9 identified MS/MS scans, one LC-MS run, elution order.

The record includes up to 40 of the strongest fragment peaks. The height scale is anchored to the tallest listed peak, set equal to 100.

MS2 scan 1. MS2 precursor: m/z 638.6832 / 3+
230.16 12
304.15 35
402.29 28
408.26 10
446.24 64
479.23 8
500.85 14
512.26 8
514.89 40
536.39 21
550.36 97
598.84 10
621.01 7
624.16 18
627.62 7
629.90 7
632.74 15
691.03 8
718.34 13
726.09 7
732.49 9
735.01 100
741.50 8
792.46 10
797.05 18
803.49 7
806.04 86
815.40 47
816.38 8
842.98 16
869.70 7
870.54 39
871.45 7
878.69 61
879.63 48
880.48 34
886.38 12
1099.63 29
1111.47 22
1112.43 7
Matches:
- (+229.16)-TDK(+229.16)PGAAPPSTEER (0.99)
Explained peaks: 304.15 = y2+ | 402.29 = b3++ | 408.26 = y7++ | 446.24 = b2+ | 514.89 = b6++ | 550.36 = b7++ | 598.84 = b8++ | 632.74 = precursor-H2O+++ | 691.03 = b10++ | 718.34 = y6+ | 726.09 = y12-H2O++ | 732.49 = b11-H2O++ | 735.01 = y12++ | 741.50 = b11++ | 792.46 = y13++ | 797.05 = b12-H2O++ | 803.49 = b3+ | 806.04 = b12++ | 815.40 = y7+ | 816.38 = y7+ isotope | 870.54 = b13++ | 886.38 = y8+ | 1099.63 = b7+ | 1111.47 = y11+ | 1112.43 = y11+ isotope

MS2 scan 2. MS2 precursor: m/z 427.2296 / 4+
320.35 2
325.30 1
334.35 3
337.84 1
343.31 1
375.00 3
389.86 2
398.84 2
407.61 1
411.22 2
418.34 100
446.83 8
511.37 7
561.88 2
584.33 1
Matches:
- (+229.16)-IPGSTEAFPHQHR (0.90)
Explained peaks: 375.00 = y9+++ | 398.84 = b6-H2O++ | 446.83 = y7++ | 561.88 = y9++

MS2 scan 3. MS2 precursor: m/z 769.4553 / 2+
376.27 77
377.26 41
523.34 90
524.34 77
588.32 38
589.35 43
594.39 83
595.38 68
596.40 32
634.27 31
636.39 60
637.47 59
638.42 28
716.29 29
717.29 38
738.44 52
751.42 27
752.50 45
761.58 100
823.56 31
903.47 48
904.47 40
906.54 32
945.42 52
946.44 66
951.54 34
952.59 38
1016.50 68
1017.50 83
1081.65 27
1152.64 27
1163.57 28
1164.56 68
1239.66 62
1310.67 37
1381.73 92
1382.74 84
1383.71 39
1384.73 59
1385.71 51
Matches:
- (+229.16)-ASAEQSVLFK(+229.16) (0.90)
Explained peaks: 376.27 = y1+ | 523.34 = y2+ | 588.32 = b4+ | 636.39 = y3+ | 716.29 = b5+

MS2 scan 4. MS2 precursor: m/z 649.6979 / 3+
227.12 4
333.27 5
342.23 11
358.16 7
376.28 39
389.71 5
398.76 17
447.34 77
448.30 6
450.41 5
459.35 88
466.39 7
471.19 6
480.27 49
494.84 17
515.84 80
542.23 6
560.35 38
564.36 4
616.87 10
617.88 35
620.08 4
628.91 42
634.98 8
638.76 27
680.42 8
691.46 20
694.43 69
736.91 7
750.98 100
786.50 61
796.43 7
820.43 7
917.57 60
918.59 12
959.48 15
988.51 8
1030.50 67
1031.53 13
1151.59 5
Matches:
- (+229.16)-THNTLYAPEMLAK(+229.16) (0.99)
Explained peaks: 342.23 = b4++ | 358.16 = y1-H2O+ | 376.28 = y1+ | 398.76 = b5++ | 447.34 = y2+ | 448.30 = y2+ isotope | 459.35 = y6++ | 471.19 = b6-H2O++ | 480.27 = b6++ | 494.84 = y7++ | 515.84 = b7++ | 560.35 = y3+ | 628.91 = b9++ | 691.46 = y4+ | 694.43 = b10++ | 750.98 = b11++ | 786.50 = b12++ | 796.43 = b5+ | 820.43 = y5+ | 917.57 = y6+ | 918.59 = y6+ isotope | 959.48 = b6+ | 988.51 = y7+ | 1030.50 = b7+ | 1031.53 = b7+ isotope | 1151.59 = y8+

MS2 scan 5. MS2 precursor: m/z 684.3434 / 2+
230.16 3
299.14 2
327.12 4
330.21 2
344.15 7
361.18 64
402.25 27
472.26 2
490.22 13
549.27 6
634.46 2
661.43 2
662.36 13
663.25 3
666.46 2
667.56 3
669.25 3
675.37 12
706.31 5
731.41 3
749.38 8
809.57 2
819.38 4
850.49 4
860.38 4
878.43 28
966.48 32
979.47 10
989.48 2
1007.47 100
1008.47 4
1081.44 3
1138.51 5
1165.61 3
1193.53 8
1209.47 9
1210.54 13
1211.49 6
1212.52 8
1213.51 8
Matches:
- (+229.16)-GDFLSEEWR (0.99)
Explained peaks: 344.15 = y2-NH3+ | 361.18 = y2+ | 402.25 = b2+ | 472.26 = y3-H2O+ | 490.22 = y3+ | 549.27 = b3+ | 634.46 = a4+ | 662.36 = b4+ | 663.25 = b4+ isotope | 675.37 = precursor-H2O++ | 706.31 = y5+ | 731.41 = b5-H2O+ | 749.38 = b5+ | 819.38 = y6+ | 850.49 = a6+ | 860.38 = b6-H2O+ | 878.43 = b6+ | 966.48 = y7+ | 979.47 = a7+ | 989.48 = b7-H2O+ | 1007.47 = b7+ | 1008.47 = b7+ isotope | 1081.44 = y8+ | 1165.61 = a8+ | 1193.53 = b8+

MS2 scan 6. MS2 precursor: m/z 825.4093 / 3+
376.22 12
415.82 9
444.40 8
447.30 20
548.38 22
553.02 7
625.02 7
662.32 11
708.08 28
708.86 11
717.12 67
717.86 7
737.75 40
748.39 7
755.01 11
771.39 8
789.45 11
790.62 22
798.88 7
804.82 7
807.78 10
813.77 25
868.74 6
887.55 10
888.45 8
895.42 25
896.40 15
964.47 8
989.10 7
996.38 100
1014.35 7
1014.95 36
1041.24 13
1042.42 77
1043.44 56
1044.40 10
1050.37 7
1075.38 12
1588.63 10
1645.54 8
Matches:
- (+229.16)-EM(+15.99)ELFFPSSGGC(+57.02)GPANTAK(+229.16) (0.99)
Explained peaks: 376.22 = y1+ | 415.82 = y6++ | 444.40 = y7++ | 447.30 = y2+ | 548.38 = y3+ | 553.02 = y9++ | 625.02 = y11++ | 662.32 = y4+ | 708.08 = y13-H2O++ | 717.12 = y13++ | 748.39 = b4+ | 790.62 = y14++ | 813.77 = b13-H2O++ | 887.55 = y7+ | 895.42 = b5+ | 896.40 = b5+ isotope | 1014.95 = b17++ | 1041.24 = b18-H2O++ | 1042.42 = b6+ | 1043.44 = b6+ isotope

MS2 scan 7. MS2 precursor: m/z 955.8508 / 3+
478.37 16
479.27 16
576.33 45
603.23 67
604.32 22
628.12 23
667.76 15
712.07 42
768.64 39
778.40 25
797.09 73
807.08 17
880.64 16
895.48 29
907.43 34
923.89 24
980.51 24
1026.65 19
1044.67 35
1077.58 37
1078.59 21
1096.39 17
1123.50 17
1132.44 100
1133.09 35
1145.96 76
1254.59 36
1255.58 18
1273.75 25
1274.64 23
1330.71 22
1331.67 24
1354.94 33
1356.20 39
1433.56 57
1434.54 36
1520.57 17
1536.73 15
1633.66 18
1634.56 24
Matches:
- (+229.16)-EEDARPNAAAPALGPVGLESDLSK(+229.16) (0.90)
Explained peaks: 576.33 = y3+ | 603.23 = b3+ | 604.32 = b3+ isotope | 628.12 = b10++ | 712.07 = b12++ | 768.64 = b13++ | 778.40 = y5+ | 797.09 = b14++ | 907.43 = y6+ | 923.89 = b17++ | 980.51 = b18++ | 1044.67 = b19++ | 1077.58 = y8+ | 1078.59 = y8+ isotope | 1096.39 = y20++ | 1132.44 = y21++ | 1145.96 = b21++ | 1254.59 = b10+ | 1255.58 = b10+ isotope | 1273.75 = y10+ | 1274.64 = y10+ isotope | 1330.71 = y11+

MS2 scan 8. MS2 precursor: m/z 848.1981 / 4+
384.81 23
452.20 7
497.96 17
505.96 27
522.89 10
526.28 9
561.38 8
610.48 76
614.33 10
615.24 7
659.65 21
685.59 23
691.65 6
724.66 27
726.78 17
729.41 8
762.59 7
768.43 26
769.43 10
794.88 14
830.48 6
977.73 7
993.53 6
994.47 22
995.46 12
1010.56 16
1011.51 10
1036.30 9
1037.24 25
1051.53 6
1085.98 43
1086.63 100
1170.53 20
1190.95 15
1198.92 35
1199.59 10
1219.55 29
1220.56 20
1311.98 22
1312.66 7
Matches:
- (+229.16)-HISPAFQPPLPPTDGSTVVPAGPEPPPQSSR (0.90)
Explained peaks: 384.81 = y7++ | 452.20 = a2+ | 497.96 = y9++ | 505.96 = b7++ | 526.28 = y10++ | 610.48 = y12++ | 768.43 = y7+ | 769.43 = y7+ isotope | 993.53 = b7-NH3+ | 994.47 = y9+ | 995.46 = y9+ isotope | 1010.56 = b7+ | 1011.51 = b7+ isotope | 1037.24 = y21++ | 1051.53 = y10+ | 1085.98 = b19++ | 1170.53 = b21++ | 1190.95 = y24++ | 1198.92 = b22++ | 1219.55 = y12+ | 1220.56 = y12+ isotope | 1311.98 = b24++

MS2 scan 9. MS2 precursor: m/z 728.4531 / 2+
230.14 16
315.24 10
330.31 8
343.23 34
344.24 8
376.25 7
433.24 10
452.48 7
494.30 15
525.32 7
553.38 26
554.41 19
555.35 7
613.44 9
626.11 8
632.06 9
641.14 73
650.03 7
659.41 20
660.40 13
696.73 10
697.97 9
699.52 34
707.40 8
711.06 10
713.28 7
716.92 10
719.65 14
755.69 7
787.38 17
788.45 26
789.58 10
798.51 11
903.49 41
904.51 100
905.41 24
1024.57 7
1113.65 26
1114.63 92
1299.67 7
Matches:
- (+229.16)-LPIPFPEGK(+229.16) (0.99)
Explained peaks: 315.24 = a1+ | 330.31 = y4++ | 343.23 = b1+ | 376.25 = y1+ | 433.24 = y2+ | 452.48 = y6++ | 525.32 = a3+ | 553.38 = b3+ | 659.41 = y4+ | 719.65 = precursor-H2O++ | 788.45 = y5-H2O+ | 789.58 = y5-H2O+ isotope | 903.49 = y6+ | 1113.65 = y8+

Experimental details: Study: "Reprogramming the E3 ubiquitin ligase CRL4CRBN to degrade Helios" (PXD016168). The sample material stems from Homo sapiens. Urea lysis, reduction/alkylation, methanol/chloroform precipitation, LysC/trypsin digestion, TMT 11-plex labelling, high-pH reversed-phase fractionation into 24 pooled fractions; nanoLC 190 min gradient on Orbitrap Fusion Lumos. Conditions of this sample: run type: fraction series; strain: Jurkat; material: cells; health: T-cell acute lymphoblastic leukemia cell line; time: 4 hours; tmt channels: vehicle (DMSO) x3, ALV1 1 µM, ALV2 1 µM; fraction: 5. Cleaved with trypsin. The peptide ions were fragmented by CID; the mass spectrometer was Orbitrap Fusion Lumos. MS2 resolution: low (0.5 m/z tolerance).